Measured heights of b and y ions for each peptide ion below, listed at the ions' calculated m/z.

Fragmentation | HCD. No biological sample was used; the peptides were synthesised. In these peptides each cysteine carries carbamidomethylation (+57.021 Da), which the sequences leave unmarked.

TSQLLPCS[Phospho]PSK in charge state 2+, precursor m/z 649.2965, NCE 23
(755.279,100) "y6"; (543.314,30) "b5";
(430.230,25) "b4"; (868.363,24) "y7";
(981.448,15) "y8"; (317.146,10) "b3";
(555.257,8) "y9 2+"; (147.113,3) "y1";
(189.087,3) "b2"; (498.196,3) "y4";
(331.198,2) "y3"; (378.143,2) "y6 2+"

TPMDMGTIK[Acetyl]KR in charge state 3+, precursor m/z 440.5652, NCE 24
(561.294,100) "y9 2+"; (609.820,72) "y10 2+";
(495.774,45) "y8 2+"; (438.260,23) "y7 2+";
(473.319,15) "y3"; (199.108,11) "b2";
(744.473,9) "y6"; (175.119,6) "y1";
(303.214,6) "y2"; (372.740,6) "y6 2+";
(586.404,6) "y4"; (990.540,6) "y8";
(875.513,4) "y7"; (293.705,2) "y4 2+";
(633.237,2) "b6"; (687.451,2) "y5"

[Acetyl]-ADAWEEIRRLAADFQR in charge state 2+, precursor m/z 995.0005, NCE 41
(450.246,100) "y3"; (175.119,53) "y1";
(300.119,45) "b3"; (770.381,30) "b13 2+";
(229.082,26) "b2"; (486.198,17) "b4";
(820.431,14) "y7"; (707.347,9) "y6";
(880.963,8) "y14 2+"; (303.178,7) "y2";
(615.241,7) "b5"; (623.362,6) "y10 2+";
(565.273,5) "y4"; (907.945,5) "b15 2+";
(636.310,4) "y5"; (1013.469,4) "b8";
(585.289,3) "b9 2+"; (687.884,3) "y11 2+";
(744.284,3) "b6"; (488.770,2) "y8 2+";
(677.349,2) "b11 2+"; (976.532,2) "y8";
(1424.728,2) "b12"; (1539.755,1) "b13"

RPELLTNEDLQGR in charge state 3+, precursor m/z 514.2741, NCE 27
(609.372,100) "b5"; (588.310,88) "y5";
(496.288,81) "b4"; (360.199,64) "y3";
(473.283,64) "y4"; (717.353,45) "y6";
(710.420,40) "b6"; (232.140,38) "y2";
(831.396,36) "y7"; (824.462,32) "b7";
(1068.532,19) "b9"; (355.713,17) "b6 2+";
(932.443,15) "y8"; (383.204,14) "b3";
(477.256,14) "b8 2+"; (237.145,9) "y4 2+";
(254.161,8) "b2"; (534.770,7) "b9 2+";
(175.119,6) "y1"; (416.201,6) "y7 2+";
(412.735,5) "b7 2+"; (305.190,4) "b5 2+";
(466.725,4) "y8 2+"; (953.505,4) "b8";
(180.603,2) "y3 2+"; (294.659,2) "y5 2+";
(359.180,2) "y6 2+"; (1181.616,2) "b10";
(248.648,1) "b4 2+"

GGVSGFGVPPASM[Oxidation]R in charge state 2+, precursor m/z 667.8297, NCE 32
(674.329,100) "y6"; (830.419,20) "y8";
(1034.509,7) "y10"; (301.151,6) "b4";
(562.262,5) "b7"; (577.276,5) "y5";
(661.330,5) "b8"; (773.397,5) "y7";
(977.487,5) "y9"; (214.119,4) "b3";
(1121.541,4) "y11"; (358.172,3) "b5";
(505.241,3) "b6"; (175.119,2) "y1"

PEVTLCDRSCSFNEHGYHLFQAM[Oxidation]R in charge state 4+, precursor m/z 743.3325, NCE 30
(227.103,100) "b2"; (915.409,64) "y22 3+";
(882.386,47) "y21 3+"; (958.423,36) "y23 3+";
(326.171,26) "b3"; (668.318,19) "y5";
(638.306,15) "y10 2+"; (848.704,15) "y20 3+";
(781.403,14) "y6"; (918.461,14) "y7";
(175.119,12) "y1"; (569.777,12) "y9 2+";
(459.734,9) "y7 2+"; (811.009,9) "y19 3+";
(883.725,9) "b22 3+"; (427.219,8) "b4";
(521.250,8) "y4"; (1138.546,7) "y9";
(719.323,6) "y17 3+"; (730.642,6) "b18 3+";
(833.383,6) "y13 2+"; (945.399,5) "b16 2+";
(1081.525,5) "y8"; (393.191,3) "y3";
(630.602,3) "b16 3+"; (700.333,3) "b6";
(702.828,3) "y11 2+"; (541.266,2) "y8 2+"

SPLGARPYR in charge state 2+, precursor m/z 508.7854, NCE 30
(175.119,100) "y1"; (842.452,64) "b8";
(185.092,61) "b2"; (435.235,58) "y3";
(465.269,49) "y8 2+"; (582.336,29) "b6";
(298.176,24) "b3"; (416.743,22) "y7 2+";
(832.479,22) "y7"; (719.395,20) "y6";
(355.198,10) "b4"; (360.201,10) "y6 2+";
(662.373,7) "y5"

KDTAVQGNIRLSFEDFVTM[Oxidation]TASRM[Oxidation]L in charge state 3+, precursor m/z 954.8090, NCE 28
(837.926,100) "b15 2+"; (244.129,68) "b2";
(960.994,68) "b17 2+"; (911.460,64) "b16 2+";
(1110.543,64) "y19 2+"; (927.489,60) "b9";
(1174.572,56) "y20 2+"; (515.282,52) "b5";
(942.438,44) "y8"; (416.214,32) "b4";
(694.355,32) "y6"; (345.177,24) "b3";
(643.341,24) "b6"; (780.412,24) "b14 2+";
(1224.107,24) "y21 2+"; (1367.662,24) "y24 2+";
(1011.518,20) "b18 2+"; (279.137,16) "y2";
(542.299,16) "b10 2+"; (593.308,16) "y5";
(841.391,16) "y7"; (1041.507,16) "y9";
(1259.625,16) "y22 2+"; (1310.149,16) "y23 2+";
(471.723,12) "y8 2+"; (522.270,12) "y4";
(642.357,12) "b12 2+"; (1085.036,12) "b19 2+";
(1188.575,12) "y10"; (435.238,8) "y3"

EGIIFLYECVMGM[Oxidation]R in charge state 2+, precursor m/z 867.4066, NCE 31
(1061.421,100) "y8"; (300.155,83) "b3";
(1321.574,59) "y10"; (1174.505,56) "y9";
(898.358,46) "y7"; (187.071,41) "b2";
(769.315,31) "y6"; (560.308,25) "b5";
(379.176,24) "y3"; (510.216,20) "y4";
(413.239,16) "b4"; (1434.658,11) "y11";
(175.119,9) "y1"; (609.285,9) "y5";
(322.154,2) "y2"; (673.392,2) "b6";
(836.455,2) "b7"